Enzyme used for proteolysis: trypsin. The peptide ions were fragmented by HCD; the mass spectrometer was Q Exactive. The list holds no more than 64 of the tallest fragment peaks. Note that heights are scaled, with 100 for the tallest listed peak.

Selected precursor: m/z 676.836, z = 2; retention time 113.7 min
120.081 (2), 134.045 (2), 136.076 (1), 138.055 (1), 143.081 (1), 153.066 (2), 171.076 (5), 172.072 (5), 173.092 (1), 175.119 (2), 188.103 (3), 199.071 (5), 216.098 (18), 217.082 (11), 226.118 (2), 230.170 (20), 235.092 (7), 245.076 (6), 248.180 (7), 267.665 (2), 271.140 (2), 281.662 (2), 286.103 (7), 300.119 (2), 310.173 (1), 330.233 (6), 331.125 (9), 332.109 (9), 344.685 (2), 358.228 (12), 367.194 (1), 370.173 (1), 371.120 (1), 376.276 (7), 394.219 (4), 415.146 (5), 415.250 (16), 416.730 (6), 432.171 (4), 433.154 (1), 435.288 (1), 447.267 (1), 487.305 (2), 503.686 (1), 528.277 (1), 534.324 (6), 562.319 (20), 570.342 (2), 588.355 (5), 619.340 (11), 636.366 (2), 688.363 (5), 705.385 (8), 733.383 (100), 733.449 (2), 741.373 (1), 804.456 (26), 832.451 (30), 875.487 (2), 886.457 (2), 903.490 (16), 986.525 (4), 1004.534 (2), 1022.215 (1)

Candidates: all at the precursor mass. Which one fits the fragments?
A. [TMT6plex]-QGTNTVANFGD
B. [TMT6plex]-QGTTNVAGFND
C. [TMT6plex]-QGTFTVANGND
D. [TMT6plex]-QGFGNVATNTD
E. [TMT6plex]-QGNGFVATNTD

Answer: D
Matched b and y ions per candidate: 3 for A, 3 for B, 3 for C, 10 for D and 8 for E.

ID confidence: 99%
Fragment matches: y1 134.045, y2 235.092, b1 358.228, b2 415.250, b3 562.319, b4 619.340, b5 733.383, b6 832.451, b7 903.490, b8 1004.534, y2-H2O 217.082, y3-H2O 331.125, y3-NH3 332.109, y4-H2O 432.171, y4-NH3 433.154, b7-NH3 886.457, b8-H2O 986.525, a1 330.233, a3 534.324, a5 705.385, a6 804.456, int. GN 172.072, int. AT 173.092, int. TN-CO 188.103, int. TN 216.098, int. GNV 271.140, imm. F 120.081, tag ion 230.170